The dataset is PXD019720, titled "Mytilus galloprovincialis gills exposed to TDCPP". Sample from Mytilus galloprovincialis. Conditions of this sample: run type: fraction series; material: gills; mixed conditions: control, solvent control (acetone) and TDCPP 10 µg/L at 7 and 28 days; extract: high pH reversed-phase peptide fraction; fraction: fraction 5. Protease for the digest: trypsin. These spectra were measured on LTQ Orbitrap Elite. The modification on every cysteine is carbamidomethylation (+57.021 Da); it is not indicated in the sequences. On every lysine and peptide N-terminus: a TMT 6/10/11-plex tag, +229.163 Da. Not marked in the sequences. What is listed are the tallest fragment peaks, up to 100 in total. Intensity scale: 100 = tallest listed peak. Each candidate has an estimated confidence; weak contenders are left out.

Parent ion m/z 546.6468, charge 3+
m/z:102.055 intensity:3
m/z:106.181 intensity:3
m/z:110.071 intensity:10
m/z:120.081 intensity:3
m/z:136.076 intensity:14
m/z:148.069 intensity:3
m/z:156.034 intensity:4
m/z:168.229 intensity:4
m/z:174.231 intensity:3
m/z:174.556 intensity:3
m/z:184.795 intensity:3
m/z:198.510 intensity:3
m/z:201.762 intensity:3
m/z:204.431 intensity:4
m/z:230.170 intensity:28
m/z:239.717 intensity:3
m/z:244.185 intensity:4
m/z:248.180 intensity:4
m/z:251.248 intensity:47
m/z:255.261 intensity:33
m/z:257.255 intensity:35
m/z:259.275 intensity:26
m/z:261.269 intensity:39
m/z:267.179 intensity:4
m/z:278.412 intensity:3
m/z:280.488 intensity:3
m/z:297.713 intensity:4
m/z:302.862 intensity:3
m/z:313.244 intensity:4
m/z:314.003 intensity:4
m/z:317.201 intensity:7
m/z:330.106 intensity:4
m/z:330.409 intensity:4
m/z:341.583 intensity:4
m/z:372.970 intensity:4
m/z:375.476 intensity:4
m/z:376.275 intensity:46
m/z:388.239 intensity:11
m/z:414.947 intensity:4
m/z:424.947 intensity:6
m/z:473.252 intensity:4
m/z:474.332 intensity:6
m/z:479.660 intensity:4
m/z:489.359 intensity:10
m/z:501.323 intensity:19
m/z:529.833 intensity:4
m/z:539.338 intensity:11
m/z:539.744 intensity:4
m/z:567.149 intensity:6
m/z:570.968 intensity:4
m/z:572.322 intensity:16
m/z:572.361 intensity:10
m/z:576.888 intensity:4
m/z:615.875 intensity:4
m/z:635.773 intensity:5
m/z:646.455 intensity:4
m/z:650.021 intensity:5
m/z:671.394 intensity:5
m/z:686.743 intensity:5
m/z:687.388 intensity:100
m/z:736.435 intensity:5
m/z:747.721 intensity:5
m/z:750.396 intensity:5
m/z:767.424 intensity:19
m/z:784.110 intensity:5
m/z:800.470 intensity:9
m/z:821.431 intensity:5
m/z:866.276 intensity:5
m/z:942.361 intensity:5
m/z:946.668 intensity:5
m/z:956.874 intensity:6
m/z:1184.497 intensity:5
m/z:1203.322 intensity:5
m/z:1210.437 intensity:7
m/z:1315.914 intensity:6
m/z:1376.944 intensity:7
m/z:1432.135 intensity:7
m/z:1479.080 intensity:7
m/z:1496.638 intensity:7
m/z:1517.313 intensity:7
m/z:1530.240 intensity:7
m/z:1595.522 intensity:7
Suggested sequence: SAIADLANNYK
Match confidence: almost certain, 99%
Lower-ranked matches: none
Mods: only the fixed ones
Molecular formula: C67[13C]8H122N16[15N]2O22
Monoisotopic mass: 1636.9190 Da
Error: -0.3 ppm
Bond coverage: 9 of 10
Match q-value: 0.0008
Protein: Aconitate hydratase, mitochondrial (MGAL_10B008954, A0A8B6CGZ3)
Protein's organism: Mytilus galloprovincialis
Neutral mass: 1636.919 Da
Residues whose order the peaks leave open: none
Fragment ions:
* 136.076 = imm(Y)
* 230.170 = cleaved tag
* 317.201 = b1+
* 376.275 = y1+
* 388.239 = b2+
* 501.323 = b3+
* 539.338 = y2+
* 572.361 = b4+
* 687.388 = b5+
* 750.396 = y4-NH3+
* 767.424 = y4+
* 800.470 = b6+
* 821.431 = y5-NH3+